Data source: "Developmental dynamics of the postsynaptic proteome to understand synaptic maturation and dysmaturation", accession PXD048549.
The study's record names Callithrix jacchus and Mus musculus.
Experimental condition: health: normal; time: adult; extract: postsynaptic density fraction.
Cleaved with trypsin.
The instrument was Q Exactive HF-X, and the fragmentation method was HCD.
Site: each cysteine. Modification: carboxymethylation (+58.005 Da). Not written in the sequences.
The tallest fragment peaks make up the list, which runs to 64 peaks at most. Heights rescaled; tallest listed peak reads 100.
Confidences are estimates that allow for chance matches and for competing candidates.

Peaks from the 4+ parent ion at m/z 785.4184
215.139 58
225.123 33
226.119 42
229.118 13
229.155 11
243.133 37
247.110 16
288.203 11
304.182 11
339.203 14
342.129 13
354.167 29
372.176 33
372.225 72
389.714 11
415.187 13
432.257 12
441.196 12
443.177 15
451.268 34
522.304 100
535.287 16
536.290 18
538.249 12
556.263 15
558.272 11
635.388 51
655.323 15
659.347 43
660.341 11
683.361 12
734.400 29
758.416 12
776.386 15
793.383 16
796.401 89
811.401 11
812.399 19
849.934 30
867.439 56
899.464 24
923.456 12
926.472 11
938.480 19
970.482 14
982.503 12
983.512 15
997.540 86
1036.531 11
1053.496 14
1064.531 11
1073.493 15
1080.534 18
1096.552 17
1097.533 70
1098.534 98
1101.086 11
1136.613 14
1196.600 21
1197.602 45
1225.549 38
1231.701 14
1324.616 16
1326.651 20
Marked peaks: [(288.203, "y2"), (389.714, "b7^2+"), (451.268, "y3"), (522.304, "y4"), (635.388, "y5"), (660.341, "b6-NH3"), (734.400, "b20^3+"), (796.401, "y6"), (867.439, "y7"), (938.480, "y8"), (1053.496, "y9"), (1101.086, "b20^2+"), (1136.613, "b21^2+"), (1225.549, "y11"), (1324.616, "y12")]
Top candidate: SNKPIHTIILNPHVHLVGDDAACIAYIR
Confidence: probable
Molecular formula: C140H224N40O40S
Calculated mass: 3137.6444 Da
Bonds covered: 11 of 27
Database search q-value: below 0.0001
Order not fixed by the main ion series: S1-T7, I8-L16, G18-D19, I27-R28